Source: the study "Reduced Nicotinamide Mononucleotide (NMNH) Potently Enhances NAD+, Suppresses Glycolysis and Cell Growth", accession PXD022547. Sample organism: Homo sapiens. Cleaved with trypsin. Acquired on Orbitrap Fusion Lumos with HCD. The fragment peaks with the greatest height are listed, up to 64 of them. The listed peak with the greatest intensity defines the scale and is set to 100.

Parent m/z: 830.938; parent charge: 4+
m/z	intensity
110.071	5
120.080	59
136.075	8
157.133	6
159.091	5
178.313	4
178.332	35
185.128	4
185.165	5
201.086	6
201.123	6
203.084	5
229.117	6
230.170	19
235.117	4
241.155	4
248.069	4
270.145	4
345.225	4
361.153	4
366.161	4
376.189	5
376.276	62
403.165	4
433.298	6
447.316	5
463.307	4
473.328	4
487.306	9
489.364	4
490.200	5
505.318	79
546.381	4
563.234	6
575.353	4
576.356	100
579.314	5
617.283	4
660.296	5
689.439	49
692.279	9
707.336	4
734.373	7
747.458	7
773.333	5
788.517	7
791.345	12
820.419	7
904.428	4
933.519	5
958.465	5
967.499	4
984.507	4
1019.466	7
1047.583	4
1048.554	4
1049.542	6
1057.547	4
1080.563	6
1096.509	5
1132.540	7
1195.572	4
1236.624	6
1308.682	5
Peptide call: MASC(cam)LEVLDLFLNQPHMVLSSFVLAEK(tmt), fairly high
Modifications: carbamidomethylation on C4 and a TMT 6/10/11-plex tag on K27; Molecular formula: C147[13C]4H243N34[15N]O42S3; Theoretical neutral mass: 3319.7222 Da; Intensity explained: 71%; Backbone bonds with an ion: 12 of 26; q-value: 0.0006; Protein match: Fatty acid synthase (FASN, P49327); Protein positions: 2088-2114; Protein's organism: Homo sapiens; Order not fixed by the main ion series: M1-A2, S3-L5, F11-F22
Peaks accounted for: 376.276 is y1 | 505.318 is y2 | 576.356 is y3 | 689.439 is y4 | 345.225 is y4(2+) | 788.517 is y5 | 203.084 is b2 | 563.234 is b5 | 692.279 is b6 | 791.345 is b7 | 904.428 is b8 | 1019.466 is b9 | 1132.540 is b10 | 487.306 is y2-H2O | 773.333 is b7-H2O | 157.133 is internal LA-CO | 185.128 is internal LA | 201.086 is internal AE | 201.123 is internal LS | 229.117 is internal EV | 248.069 is internal SC(cam) | 361.153 is internal SC(cam)L | 366.161 is internal PHM | 376.189 is internal DLF | 403.165 is internal C(cam)LE | 490.200 is internal SC(cam)LE | 110.071 is imm H | 120.080 is imm F | 230.170 is whole tag